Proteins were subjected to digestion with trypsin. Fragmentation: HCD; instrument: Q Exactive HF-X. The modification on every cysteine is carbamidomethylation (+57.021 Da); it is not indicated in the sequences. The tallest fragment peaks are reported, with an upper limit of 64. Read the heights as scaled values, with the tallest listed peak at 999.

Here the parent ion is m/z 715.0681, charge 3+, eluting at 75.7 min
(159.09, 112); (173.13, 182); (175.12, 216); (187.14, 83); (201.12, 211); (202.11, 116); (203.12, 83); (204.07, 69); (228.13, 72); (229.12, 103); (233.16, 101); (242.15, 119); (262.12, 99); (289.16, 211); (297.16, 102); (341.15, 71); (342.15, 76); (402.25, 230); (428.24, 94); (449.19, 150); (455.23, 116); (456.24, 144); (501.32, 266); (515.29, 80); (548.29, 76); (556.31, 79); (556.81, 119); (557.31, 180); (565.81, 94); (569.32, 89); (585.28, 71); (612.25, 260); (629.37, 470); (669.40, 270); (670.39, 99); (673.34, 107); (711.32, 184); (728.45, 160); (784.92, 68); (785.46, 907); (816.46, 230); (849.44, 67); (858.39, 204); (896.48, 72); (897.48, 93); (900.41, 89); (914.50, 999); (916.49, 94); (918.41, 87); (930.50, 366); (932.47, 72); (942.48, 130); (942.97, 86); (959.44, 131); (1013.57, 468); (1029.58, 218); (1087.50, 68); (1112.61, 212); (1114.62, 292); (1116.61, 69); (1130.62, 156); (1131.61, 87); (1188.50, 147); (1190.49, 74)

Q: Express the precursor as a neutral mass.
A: Result 2142.182 Da; calc: (m/z − 1.00728) × 3.

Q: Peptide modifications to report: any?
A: No modification to report.

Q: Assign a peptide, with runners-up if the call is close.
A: KAVEQLFNVTVEGVQVLNR
Confidence: very high
Other possibilities: none

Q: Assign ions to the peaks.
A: 173.13: internal VT-CO, 175.12: y(1)+, 201.12: internal VT, 228.13: internal VQ, 229.12: internal VE, 242.15: internal QL, 262.12: internal FN, 289.16: y(2)+, 402.25: y(3)+, 501.32: y(4)+, 515.29: b(9)++, 556.31: b(5)+, 556.81: b(10)-H2O++, 565.81: b(10)++, 629.37: y(5)+, 669.40: b(6)+, 785.46: y(7)+, 816.46: b(7)+, 897.48: y(8)-NH3+, 914.50: y(8)+, 930.50: b(8)+, 1013.57: y(9)+, 1029.58: b(9)+, 1112.61: b(10)-H2O+, 1114.62: y(10)+, 1130.62: b(10)+

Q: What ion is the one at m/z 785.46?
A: The peak at m/z 785.46 is the ion y(7)+, which here means the last 7 residues (GVQVLNR), charge 1+.